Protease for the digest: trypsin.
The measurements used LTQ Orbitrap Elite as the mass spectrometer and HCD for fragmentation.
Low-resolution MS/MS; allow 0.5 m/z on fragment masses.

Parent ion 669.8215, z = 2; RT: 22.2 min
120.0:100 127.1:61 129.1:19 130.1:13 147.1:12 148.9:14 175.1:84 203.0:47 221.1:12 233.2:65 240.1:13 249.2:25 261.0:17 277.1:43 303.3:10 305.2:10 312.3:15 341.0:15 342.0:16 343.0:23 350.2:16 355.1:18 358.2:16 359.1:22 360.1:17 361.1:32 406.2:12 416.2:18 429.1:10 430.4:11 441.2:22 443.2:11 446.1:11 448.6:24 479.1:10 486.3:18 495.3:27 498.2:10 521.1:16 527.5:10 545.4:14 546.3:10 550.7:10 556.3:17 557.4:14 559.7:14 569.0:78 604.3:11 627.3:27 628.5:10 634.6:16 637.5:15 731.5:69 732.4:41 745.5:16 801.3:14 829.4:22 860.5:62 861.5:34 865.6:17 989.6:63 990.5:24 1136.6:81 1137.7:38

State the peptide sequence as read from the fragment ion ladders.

In neutral form, the 2+ precursor at m/z 669.8215 has a mass of 1337.628 Da.

y ladder as read from the C-terminus, with water plus a proton (19.018) as the base:
y1 147.1: +128.1 = K/Q
y2 303.3: +156.2 = R
y3 416.2: +112.9 = L/I
y4 545.4: +129.2 = E
y(n) 731.5: +186.1 = tentatively W, or A + D, or E + G, or S + V, order unknown
y(n) 860.5: +129.0 = E
y(n) 989.6: +129.1 = E
y(n) 1136.6: +147.0 = F
Taking the last y ion from MH+ leaves 202.0 = tentatively A + M, or C + V, or D + S, or T + T, order unknown

From a start of one proton (1.007), the b ions read from the N-terminal end:
b2 203.0: +202.0 = tentatively A + M, or C + V, or D + S, or T + T, order unknown
b3 350.2: +147.2 = F
b4 479.1: +128.9 = E

From these steps alone: [202.0 Da]FEE[186.1 Da]ELR(K/Q). Read L as L or I.

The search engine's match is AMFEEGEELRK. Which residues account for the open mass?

- AM: calculated 202.078, observed 202.0
- GE: calculated 186.064, observed 186.1
Whole peptide: calculated 1337.629 Da, measured 1337.628.

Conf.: 0.99
Explained peaks:
m/z 120.0: immonium F
m/z 175.1: a2
m/z 1136.6: y9
m/z 569.0: y9(2+)
m/z 731.5: y6
m/z 989.6: y8
m/z 860.5: y7
m/z 203.0: b2
m/z 732.4: y6 M+1
m/z 1137.7: y9 M+1
m/z 861.5: y7 M+1
m/z 495.3: y8(2+)
m/z 990.5: y8 M+1
m/z 129.1: y1-18
m/z 416.2: y3
m/z 350.2: b3
m/z 545.4: y4
m/z 147.1: y1
m/z 479.1: b4
m/z 303.3: y2